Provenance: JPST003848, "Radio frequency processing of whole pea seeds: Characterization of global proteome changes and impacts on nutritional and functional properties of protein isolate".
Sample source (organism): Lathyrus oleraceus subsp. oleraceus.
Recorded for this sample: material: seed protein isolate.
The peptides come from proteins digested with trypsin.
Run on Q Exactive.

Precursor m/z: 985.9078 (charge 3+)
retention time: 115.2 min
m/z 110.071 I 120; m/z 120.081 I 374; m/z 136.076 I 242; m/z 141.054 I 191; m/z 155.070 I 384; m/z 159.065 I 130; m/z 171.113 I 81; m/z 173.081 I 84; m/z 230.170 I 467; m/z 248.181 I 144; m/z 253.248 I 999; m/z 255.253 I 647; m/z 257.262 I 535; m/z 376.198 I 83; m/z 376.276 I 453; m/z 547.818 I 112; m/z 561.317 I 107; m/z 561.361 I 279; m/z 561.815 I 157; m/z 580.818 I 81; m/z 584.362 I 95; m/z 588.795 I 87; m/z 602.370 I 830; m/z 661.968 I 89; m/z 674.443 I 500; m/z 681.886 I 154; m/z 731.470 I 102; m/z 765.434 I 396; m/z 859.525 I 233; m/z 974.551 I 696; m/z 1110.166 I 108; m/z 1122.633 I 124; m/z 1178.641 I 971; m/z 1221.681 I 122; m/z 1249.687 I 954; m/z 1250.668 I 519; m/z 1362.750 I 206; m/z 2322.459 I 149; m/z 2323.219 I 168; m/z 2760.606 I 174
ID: [+229.1629]-AFIIGQDFGAIIAYLVAVVYPEK[+229.1629] [very strong]
Elemental formula: C138[13C]8H225N27[15N]2O35 | Monoisotopic mass: 2954.6927 Da | Precursor error: +3.0 ppm | Explained intensity: 57% | Cleavages seen: 11 of 22 | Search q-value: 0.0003 | From protein: AB hydrolase-1 domain-containing protein (KIW84_057505, A0A9D4X193) | Location: 96-118 | Species: Pisum sativum | Stretches of unproven order: A1-I3, F8-G9, I12-V19, P21-E22
Ion assignments: imm(F) 120.081 | imm(Y) 136.076 | internal IG 171.113 | tag ion 230.170 | y1 376.276 | b3 561.361 | y3-H2O 584.362 | y3 602.370 | b4 674.443 | b5 731.470 | y4 765.434 | b6 859.525 | b7 974.551 | b9 1178.641 | a10 1221.681 | b10 1249.687 | b11 1362.750